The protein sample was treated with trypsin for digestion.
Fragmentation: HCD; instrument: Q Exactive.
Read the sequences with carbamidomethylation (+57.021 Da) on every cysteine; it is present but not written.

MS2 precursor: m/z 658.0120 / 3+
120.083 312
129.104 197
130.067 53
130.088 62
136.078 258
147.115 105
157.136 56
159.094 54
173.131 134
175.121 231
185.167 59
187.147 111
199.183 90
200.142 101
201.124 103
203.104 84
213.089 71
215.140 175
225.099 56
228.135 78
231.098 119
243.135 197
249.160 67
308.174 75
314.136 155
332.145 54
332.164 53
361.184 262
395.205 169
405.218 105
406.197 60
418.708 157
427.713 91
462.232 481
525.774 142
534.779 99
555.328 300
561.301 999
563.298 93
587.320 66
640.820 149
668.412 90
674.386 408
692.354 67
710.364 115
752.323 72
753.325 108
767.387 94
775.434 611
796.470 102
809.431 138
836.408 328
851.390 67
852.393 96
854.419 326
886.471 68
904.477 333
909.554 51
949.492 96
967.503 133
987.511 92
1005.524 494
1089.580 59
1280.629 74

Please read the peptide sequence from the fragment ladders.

Since the precursor at m/z 658.0120 has charge 3+, its neutral mass is 1971.014 Da.

The y series goes from the C-terminus, and its starting value is water plus a proton (19.018):
y1 175.121: +156.103 = R
y? 361.184: +186.063 = a gap consistent with W, or A + D, or E + G
y? 462.232: +101.048 = T
y? 561.301: +99.069 = V
y? 674.386: +113.085 = L/I
y? 775.434: +101.048 = T
y? 904.477: +129.043 = E
y? 1005.524: +101.047 = T
Interval from the last y ion to the full peptide (MH+): 966.50 = an unassigned stretch

From the N-terminus, the b series, with one proton (1.007) as its origin:
b? 308.174: +307.167 = an unassigned stretch
b? 395.205: +87.031 = S
b? 563.298: +168.093 = a gap consistent with A + P
b? 710.364: +147.066 = F
b? 767.387: +57.023 = G
b? 854.419: +87.032 = S
b? 967.503: +113.084 = L/I

The steps fix [307.167 Da]S[168.093 Da]FGSLTETLVT[186.063 Da]R, where a mass stands for residues that they leave open. L is written for L/I.

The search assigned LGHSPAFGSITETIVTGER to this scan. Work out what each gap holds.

307.167: LGH, 307.164 by calculation
168.093: PA, 168.090 by calculation
186.063: GE, 186.064 by calculation
The whole peptide comes to 1971.006 Da, against 1971.014 measured.

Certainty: 0.99
Peaks accounted for: y1 175.121 | y3 361.184 | y4 462.232 | y5 561.301 | y6 674.386 | y7 775.434 | y8 904.477 | y9 1005.524 | b3 308.174 | b4 395.205 | b6 563.298 | b7 710.364 | b8 767.387 | b9 854.419 | b9^2 427.713 | b10 967.503 | b11^2 534.779 | y8-H2O 886.471 | y9-H2O 987.511 | b7-H2O 692.354 | b9-H2O 836.408 | b9-H2O^2 418.708 | b10-H2O 949.492 | b11-H2O^2 525.774 | b13-H2O 1280.629 | b13-H2O^2 640.820 | SI-CO internal 173.131 | IT-CO internal 187.147 | SI internal 201.124 | TE-CO internal 203.104 | TE-H2O internal 213.089 | IT internal 215.140 | HS internal 225.099 | TE internal 231.098 | TET-H2O internal 314.136 | TET internal 332.145 | FGSI internal 405.218 | imm(F) 120.083